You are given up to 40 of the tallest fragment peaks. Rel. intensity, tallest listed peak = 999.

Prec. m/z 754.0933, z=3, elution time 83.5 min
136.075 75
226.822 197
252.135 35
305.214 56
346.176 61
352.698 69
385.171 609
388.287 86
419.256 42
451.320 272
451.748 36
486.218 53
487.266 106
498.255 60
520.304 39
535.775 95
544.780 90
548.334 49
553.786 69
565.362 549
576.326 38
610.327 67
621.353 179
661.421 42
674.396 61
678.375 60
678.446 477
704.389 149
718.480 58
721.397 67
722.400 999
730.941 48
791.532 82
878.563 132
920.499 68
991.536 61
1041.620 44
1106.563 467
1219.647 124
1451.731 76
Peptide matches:
1. (tmtpro)-NTTTPTADLYSILNK(tmtpro), near certain
Mods: a TMTpro tag on the N-terminus and a TMTpro tag on K15 | Calculated monoisotopic mass: 2259.2608 Da | Mass error: -1.2 ppm | Bond coverage: 13 of 14 | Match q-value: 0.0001 | Source protein: Fibrinogen C-terminal domain-containing protein (Bd2581, Q6MK33) | Location: 145-159 | Observed mass: 2259.258 Da | Order not shown by the fragments: P5-T6
Fragment matches: 722.400 = b4, 385.171 = int(PTAD), 565.362 = y2, 678.446 = y3, 1106.563 = b8, 451.320 = y1, 621.353 = b3, 704.389 = b4-H2O, 878.563 = y5, 1219.647 = b9, 791.532 = y4, 1451.731 = b11-H2O, 136.075 = Y immonium, 920.499 = b6, 991.536 = b7, 498.255 = int(PTADL), 305.214 = intact tag, 548.334 = y2-NH3, 1041.620 = y6, 661.421 = y3-NH3, 419.256 = b1, 520.304 = b2

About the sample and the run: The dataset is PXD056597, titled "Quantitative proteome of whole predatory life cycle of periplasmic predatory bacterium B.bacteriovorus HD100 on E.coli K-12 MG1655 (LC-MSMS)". The sample is from Bdellovibrio bacteriovorus HD100. The sample: strain: HD100 and K-12 MG1655; material: cell pellet; genotype: wild type; medium: Ca/HEPES buffer. Proteolysis: trypsin. The instrument in this experiment was Orbitrap Fusion Lumos.